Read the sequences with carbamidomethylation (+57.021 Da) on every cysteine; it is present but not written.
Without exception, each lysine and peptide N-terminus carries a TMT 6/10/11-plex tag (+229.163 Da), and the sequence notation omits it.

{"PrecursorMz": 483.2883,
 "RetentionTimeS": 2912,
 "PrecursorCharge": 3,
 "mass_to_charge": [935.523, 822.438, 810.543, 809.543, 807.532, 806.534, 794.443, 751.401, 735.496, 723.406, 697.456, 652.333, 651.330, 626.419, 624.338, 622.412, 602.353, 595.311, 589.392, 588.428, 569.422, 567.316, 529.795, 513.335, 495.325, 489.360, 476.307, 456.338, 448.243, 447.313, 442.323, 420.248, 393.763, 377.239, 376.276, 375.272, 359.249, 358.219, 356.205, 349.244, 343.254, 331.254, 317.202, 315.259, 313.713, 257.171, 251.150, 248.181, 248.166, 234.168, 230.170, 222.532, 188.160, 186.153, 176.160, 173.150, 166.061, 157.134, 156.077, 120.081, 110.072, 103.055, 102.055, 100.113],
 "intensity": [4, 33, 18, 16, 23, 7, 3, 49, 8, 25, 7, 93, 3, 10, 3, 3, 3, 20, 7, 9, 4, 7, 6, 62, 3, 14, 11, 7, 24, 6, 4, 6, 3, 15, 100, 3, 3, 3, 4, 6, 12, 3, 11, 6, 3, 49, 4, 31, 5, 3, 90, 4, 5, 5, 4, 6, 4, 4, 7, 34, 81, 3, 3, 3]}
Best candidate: SMFGVAIHK
Confidence: 0.99
Modifications: only the fixed ones | Elemental formula: C61[13C]8H112N14[15N]2O15S | Monoisotopic mass: 1446.8423 Da | Share of listed intensity explained: 71% | Bond coverage: 8 of 8 | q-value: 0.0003 | From protein: Kelch-like protein 41 (Klhl41, A2AUC9) | Location: 486-494 | Taxon: Mus musculus | Observed mass: 1446.843 Da
Assignments: 110.072: immonium H; 120.081: immonium F; 230.170: whole tag; 251.150: IH internal; 257.171: y2²⁺; 313.713: y3²⁺; 317.202: b1; 359.249: y1-NH3; 376.276: y1; 420.248: a2; 448.243: b2; 495.325: y2-H2O; 513.335: y2; 567.316: a3; 595.311: b3; 624.338: a4; 626.419: y3; 652.333: b4; 697.456: y4; 723.406: a5; 751.401: b5; 794.443: a6; 822.438: b6; 935.523: b7

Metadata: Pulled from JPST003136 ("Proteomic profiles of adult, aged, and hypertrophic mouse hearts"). Material from Mus musculus was analysed. The sample: strain: C57BL/6J; material: heart left ventricle. Protein cleavage by trypsin. Setup: Q Exactive, HCD.